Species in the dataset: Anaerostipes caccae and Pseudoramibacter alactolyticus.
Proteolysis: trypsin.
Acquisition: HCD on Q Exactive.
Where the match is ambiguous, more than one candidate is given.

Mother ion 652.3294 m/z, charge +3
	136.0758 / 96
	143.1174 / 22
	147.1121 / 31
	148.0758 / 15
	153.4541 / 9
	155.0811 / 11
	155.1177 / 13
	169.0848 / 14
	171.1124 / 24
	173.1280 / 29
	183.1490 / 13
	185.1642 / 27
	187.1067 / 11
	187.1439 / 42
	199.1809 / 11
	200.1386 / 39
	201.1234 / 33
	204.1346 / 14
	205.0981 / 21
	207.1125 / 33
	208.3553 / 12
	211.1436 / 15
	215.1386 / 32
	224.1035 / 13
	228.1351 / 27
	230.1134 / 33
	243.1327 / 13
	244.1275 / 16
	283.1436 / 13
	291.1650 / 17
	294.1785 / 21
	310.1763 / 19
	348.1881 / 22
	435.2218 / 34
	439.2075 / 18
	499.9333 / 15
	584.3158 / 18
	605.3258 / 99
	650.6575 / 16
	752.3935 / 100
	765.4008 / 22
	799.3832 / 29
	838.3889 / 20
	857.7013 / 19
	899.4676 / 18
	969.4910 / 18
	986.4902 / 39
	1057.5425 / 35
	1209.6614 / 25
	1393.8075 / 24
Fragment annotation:
147.1121,y1 +K
204.1346,y2 +G
291.1650,y3 +S
348.1881,y4 +G
435.2218,y5 +S
605.3258,y7 +GL
752.3935,y8 +F
899.4676,y9 +F
986.4902,y10 +S
1057.5425,y11 +A
201.1234,b2 +LS
799.3832,b7
969.4910,b9 +VA
187.1067,y2-17
173.1280,a2
143.1174,internal-VA-28
171.1124,internal-VA
205.0981,internal-FG
136.0758,imm(Y)
Ranked matches:
- LSPNHSYVASFFGLSGSGK (prob. 0.99)
Modifications: none; Monoisotopic mass: 1953.9585 Da; Bonds covered: 12 of 18; Protein: phosphoenolpyruvate carboxykinase (ATP) (ANACAC_02536, B0MFK0); Species: Anaerostipes caccae; Measured neutral mass: 1953.966 Da; Order taken from the database: L1-S2, P3-Y7, G13-L14